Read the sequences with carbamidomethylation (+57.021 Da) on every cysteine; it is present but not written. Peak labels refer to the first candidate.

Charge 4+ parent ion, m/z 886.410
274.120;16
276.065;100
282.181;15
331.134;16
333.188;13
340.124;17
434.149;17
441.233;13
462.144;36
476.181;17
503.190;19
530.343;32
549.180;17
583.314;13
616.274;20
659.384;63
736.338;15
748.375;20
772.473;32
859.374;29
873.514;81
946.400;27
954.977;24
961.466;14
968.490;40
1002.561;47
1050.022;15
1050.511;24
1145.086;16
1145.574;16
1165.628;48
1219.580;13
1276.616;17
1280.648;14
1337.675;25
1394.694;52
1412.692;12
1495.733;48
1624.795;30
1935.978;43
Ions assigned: 530.343: y4, 659.384: y5, 772.473: y6, 873.514: y7, 1002.561: y8, 1165.628: y9, 583.314: y9++, 1280.648: y10, 1337.675: y11, 1394.694: y12, 1495.733: y13, 748.375: y13++, 1624.795: y14, 1935.978: y17, 968.490: y17++, 1050.022: y18++, 1219.580: y21++, 476.181: b4, 274.120: internal WS, 276.065: internal CD, 340.124: internal DSH, 441.233: internal PTIE, 462.144: internal CDW, 503.190: internal DSHY, 549.180: internal CDWS
Sequences that fit:
#1 TVCDWSGWIDSHYPTIETGGDYETIENIRK (99%)
Modifications: only the fixed ones
Calculated mass: 3541.6096 Da
Cleavages seen: 15 of 29
Precursor neutral mass: 3541.611 Da

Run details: Source organism: Salmo salar. Conditions of this sample: material: skin mucus; time: 7 weeks of feeding. Digestion protease: trypsin. Instrument and fragmentation method: Q Exactive, HCD.